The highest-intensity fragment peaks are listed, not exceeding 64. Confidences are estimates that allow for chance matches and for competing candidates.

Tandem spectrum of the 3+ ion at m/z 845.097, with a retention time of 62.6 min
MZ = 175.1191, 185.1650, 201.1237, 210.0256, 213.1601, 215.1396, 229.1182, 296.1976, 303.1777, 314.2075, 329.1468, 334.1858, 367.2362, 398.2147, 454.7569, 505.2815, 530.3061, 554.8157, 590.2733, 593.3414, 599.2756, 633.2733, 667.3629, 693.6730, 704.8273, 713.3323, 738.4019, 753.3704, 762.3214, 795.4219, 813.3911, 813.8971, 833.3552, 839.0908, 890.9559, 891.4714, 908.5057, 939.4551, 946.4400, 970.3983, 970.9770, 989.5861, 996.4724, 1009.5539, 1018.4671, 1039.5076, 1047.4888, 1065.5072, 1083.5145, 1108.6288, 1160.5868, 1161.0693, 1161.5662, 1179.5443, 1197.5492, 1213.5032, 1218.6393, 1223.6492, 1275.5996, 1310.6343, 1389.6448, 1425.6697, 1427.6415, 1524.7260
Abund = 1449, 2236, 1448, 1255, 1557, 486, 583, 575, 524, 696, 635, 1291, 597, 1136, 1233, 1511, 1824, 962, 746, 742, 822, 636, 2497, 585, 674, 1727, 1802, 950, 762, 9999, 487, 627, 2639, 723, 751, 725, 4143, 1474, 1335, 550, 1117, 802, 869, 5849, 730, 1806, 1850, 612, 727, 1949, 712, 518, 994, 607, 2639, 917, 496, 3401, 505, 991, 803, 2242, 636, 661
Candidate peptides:
#1 VLTAAHC[Carbamidomethyl]WGSNIN[Deamidated]VTLGAHNIQR	0.99
Calculated mass: 2532.2656 Da
Cleavages seen: 19 of 22
Protein's organism: Homo sapiens
Order not shown by the fragments: V1-L2, N20-I21
Matched peaks: 175.1191 y1, 185.1650 a2, 213.1601 b2, 215.1396 int(LT), 229.1182 int(IN[Deamidated]), 296.1976 b3-H2O, 303.1777 y2, 314.2075 b3, 334.1858 y5++, 367.2362 b4-H2O, 398.2147 y7++, 454.7569 y8++, 505.2815 y9++, 530.3061 y4, 554.8157 y10++, 590.2733 b11-H2O++, 593.3414 b6, 599.2756 b11++, 667.3629 y5, 713.3323 b13++, 738.4019 y6, 753.3704 b7, 795.4219 y7, 813.3911 b15++, 813.8971 b15++ iso1, 839.0908 prec-H2O+++, 890.9559 y16++, 908.5057 y8, 939.4551 b8, 970.9770 y17++, 996.4724 b9, 1009.5539 y9, 1039.5076 y18++, 1083.5145 b10, 1108.6288 y10, 1161.0693 y21++, 1161.5662 y21++ iso1, 1179.5443 b11-H2O, 1197.5492 b11, 1223.6492 y11, 1310.6343 b12, 1425.6697 b13, 1524.7260 b14
Apparently also in the isolation window: SIVNDLTIAESNC[Carbamidomethyl]PR (2+, m/z 844.91): 201.1237 b2, 633.2733 y5, 762.3214 y6, 833.3552 y7, 946.4400 y8, 1047.4888 y9, 1275.5996 y11, 1389.6448 y12

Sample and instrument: Species of origin: Homo sapiens. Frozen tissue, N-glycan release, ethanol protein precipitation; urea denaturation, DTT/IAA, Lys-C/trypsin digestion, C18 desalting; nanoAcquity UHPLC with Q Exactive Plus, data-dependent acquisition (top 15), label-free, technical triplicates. Ion dissociation was performed by HCD.